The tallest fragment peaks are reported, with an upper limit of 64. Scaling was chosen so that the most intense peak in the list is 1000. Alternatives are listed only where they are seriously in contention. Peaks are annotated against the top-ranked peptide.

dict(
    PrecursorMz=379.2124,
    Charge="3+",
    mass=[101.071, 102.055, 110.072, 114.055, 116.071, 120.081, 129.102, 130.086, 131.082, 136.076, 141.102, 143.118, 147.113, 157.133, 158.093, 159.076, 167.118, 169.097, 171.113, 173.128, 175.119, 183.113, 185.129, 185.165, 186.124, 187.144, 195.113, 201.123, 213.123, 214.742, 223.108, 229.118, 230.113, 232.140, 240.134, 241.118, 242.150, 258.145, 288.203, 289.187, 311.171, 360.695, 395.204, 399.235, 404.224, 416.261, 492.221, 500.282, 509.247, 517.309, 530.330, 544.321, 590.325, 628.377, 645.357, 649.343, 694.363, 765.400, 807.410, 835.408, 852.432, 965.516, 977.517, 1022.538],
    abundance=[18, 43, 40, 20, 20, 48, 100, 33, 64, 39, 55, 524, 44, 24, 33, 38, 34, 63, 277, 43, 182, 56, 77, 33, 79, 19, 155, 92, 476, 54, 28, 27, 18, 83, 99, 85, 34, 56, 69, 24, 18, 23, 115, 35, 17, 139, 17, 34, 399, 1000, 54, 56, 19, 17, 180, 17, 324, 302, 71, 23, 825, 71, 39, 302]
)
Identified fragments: {"175.119": "y1 +R", "232.140": "y2 +G", "395.204": "y3 +Y", "509.247": "y4 +N", "694.363": "y5 +K[Carbamidomethyl]", "765.400": "y6 +A", "852.432": "y7 +S", "965.516": "y8 +L", "1022.538": "y9 +G", "171.113": "b2 +LG", "158.093": "y1-17", "492.221": "y4-17", "835.408": "y7-17", "143.118": "a2", "131.082": "int SA-28", "159.076": "int SA", "173.128": "int LS-28", "183.113": "int LS-18", "201.123": "int LS", "240.134": "int GLS-18", "258.145": "int GLS", "136.076": "Imm-Y"}
Peptide call: LGLSAK[Carbamidomethyl]NYGR (90%)
Modified residues: carbamidomethylation on K6
Chemical formula: C49H82N16O15
Theoretical neutral mass: 1134.6146 Da
Share of listed intensity explained: 54%
Bonds covered: 9 of 9
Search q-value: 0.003
Neutral mass: 1134.615 Da
Order taken from the database: none

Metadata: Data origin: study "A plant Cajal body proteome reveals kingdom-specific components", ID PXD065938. Species sampled: Nicotiana benthamiana. Experimental condition: material: leaf; extract: streptavidin-enriched biotinylated proteins; treatment: biotin labelling; method: Q Exactive HF, top7; pooled peak list. The enzyme used for digestion was trypsin. Charge deconvolution was applied to those fragments whose charge was readable.